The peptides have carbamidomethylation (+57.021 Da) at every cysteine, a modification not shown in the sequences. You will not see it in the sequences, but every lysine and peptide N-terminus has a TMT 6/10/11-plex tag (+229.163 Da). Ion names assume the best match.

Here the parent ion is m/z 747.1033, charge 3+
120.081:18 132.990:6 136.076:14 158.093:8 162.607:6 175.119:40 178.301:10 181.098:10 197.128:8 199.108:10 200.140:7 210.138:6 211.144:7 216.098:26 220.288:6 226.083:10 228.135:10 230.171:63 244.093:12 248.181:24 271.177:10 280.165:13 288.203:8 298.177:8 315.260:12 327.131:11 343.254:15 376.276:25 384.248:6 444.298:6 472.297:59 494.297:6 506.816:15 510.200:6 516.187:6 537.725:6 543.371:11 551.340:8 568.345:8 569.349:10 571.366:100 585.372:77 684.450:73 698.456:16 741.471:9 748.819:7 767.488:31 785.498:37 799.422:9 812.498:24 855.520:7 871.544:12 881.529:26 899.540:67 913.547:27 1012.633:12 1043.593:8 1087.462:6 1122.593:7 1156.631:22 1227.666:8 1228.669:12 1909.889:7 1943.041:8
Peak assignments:
158.093,y1-NH3
175.119,y1
181.098,internal PT-H2O
199.108,internal PT
200.140,internal NL-CO
211.144,internal IP
216.098,internal TN
226.083,internal NE-H2O
228.135,internal NL
230.171,cleaved tag
244.093,internal NE
271.177,y2-NH3
280.165,internal PTV-H2O
288.203,y2
298.177,internal PTV
315.260,a1
343.254,b1
444.298,a2
472.297,b2
543.371,a3
568.345,y5-NH3
571.366,b3
585.372,y5
684.450,b4
698.456,y6
767.488,b5-H2O
785.498,b5
812.498,y7
871.544,a6
881.529,b6-H2O
899.540,b6
913.547,y8
1012.633,b7
1156.631,y10
1227.666,y11
1228.669,y11 iso1
Peptide call: LEVLTNLANETNIPTVLR
Match confidence: high
Lower-ranked matches: none
Mods: only the fixed ones; Molecular formula: C96[13C]4H172N25[15N]O31; Error: +4.2 ppm; Share of listed intensity explained: 77%; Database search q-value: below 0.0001; Organism: Mus musculus

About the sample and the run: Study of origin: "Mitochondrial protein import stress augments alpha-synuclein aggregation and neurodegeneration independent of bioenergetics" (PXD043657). The sample was obtained from Mus musculus. Recorded for this sample: material: spinal cord, Triton X-100 insoluble fraction; extract: 0.5% Triton X-100 insoluble fraction. Digestion of the proteins employed trypsin. Instrument used: Orbitrap Fusion Lumos.